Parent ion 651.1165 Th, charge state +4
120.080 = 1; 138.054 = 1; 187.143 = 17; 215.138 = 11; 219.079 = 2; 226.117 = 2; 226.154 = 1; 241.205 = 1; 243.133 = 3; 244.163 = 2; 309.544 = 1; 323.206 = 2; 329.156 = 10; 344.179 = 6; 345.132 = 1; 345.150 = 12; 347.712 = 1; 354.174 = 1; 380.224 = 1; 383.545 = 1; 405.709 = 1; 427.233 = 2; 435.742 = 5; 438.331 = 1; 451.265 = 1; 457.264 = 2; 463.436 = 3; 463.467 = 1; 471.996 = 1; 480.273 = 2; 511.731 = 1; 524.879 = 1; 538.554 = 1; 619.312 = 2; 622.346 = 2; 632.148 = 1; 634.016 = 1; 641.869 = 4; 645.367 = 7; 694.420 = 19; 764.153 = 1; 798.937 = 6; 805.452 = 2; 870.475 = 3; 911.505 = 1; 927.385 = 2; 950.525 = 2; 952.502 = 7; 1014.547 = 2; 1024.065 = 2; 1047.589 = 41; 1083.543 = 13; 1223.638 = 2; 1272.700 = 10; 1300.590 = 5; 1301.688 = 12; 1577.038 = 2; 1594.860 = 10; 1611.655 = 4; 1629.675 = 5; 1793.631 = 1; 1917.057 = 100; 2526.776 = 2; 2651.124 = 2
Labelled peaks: a2 = 187.143; b2 = 215.138; PQ internal = 226.117; y2-H2O = 226.154; IE internal = 243.133; y2 = 244.163; PPK internal = 323.206; b3 = 344.179; y6^2+ = 347.712; QPQ internal = 354.174; KPPQ internal = 451.265; b4 = 457.264; PPKPPQ internal = 645.367; y6 = 694.420; y7-NH3 = 805.452; y18-H2O^2+ = 1014.547; y9 = 1047.589; y11 = 1272.700; y14 = 1594.860; y17 = 1917.057
Sequence: TIEIVEPPKPPQPQPQQPPQKPK, 0.90
Modified residues: none
Chemical formula: C119H193N31O34
Theoretical neutral mass: 2600.4326 Da
Mass error: +1.6 ppm
Explained intensity: 64%
Bond coverage: 9 of 22
Measured neutral mass: 2600.437 Da

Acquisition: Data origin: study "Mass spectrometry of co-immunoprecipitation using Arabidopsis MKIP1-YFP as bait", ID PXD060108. The sample was taken from Arabidopsis thaliana. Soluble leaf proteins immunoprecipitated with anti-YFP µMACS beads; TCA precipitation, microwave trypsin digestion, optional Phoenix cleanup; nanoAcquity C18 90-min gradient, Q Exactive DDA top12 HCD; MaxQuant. Experimental condition: strain: Col-0; extract: anti-YFP co-immunoprecipitate. Proteins were cut into peptides with trypsin. The instrument in this experiment was Q Exactive. The software merged each recognised isotope cluster into one peak at charge 1.